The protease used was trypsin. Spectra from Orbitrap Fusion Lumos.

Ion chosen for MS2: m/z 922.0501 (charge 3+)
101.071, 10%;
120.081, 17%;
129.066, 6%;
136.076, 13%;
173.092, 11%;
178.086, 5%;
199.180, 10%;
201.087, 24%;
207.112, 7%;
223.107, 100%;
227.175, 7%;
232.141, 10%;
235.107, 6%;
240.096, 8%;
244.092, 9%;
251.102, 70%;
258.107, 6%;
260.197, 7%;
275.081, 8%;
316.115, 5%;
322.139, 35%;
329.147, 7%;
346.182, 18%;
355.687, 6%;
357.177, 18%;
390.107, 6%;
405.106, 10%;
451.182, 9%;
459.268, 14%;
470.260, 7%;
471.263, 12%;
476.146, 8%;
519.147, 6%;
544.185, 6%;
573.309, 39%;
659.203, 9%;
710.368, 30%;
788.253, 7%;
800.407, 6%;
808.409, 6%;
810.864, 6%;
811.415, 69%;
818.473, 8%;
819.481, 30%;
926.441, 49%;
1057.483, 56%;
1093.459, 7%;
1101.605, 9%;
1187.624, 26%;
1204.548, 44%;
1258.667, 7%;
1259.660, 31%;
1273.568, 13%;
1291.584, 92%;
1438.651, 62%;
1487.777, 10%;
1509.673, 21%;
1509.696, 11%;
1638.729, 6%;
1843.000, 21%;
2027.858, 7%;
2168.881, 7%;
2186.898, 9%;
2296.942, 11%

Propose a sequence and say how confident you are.
SYAEQGTNC(cam)DEAFSFMDTHNLNGR
Confidence in the match: 99%

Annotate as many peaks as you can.
101.071 is immonium Q | 120.081 is immonium F | 136.076 is immonium Y | 173.092 is AE-CO internal | 201.087 is AE internal | 207.112 is YA-CO internal | 223.107 is a2 | 232.141 is y2 | 235.107 is YA internal | 240.096 is EQ-H2O internal | 251.102 is b2 | 258.107 is EQ internal | 275.081 is NC(cam) internal | 316.115 is DEA internal | 322.139 is b3 | 329.147 is AEQ internal | 346.182 is y3 | 355.687 is y6²⁺ | 390.107 is NC(cam)D internal | 405.106 is C(cam)DE internal | 451.182 is b4 | 459.268 is y4 | 476.146 is C(cam)DEA internal | 519.147 is NC(cam)DE internal | 573.309 is y5 | 710.368 is y6 | 810.864 is y14-H2O²⁺ | 811.415 is y7 | 926.441 is y8 | 1057.483 is y9 | 1093.459 is y19²⁺ | 1204.548 is y10 | 1273.568 is y11-H2O | 1291.584 is y11 | 1438.651 is y12 | 1509.696 is y13 | 1638.729 is y14 | 2168.881 is y19-NH3 | 2296.942 is y20-NH3

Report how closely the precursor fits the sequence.
That is an error of -0.2 ppm, since the calculated m/z is 922.0503.

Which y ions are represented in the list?
y2, y3, y4, y5, y6, y7, y8, y9, y10, y11, y12, y13, y14 and y19.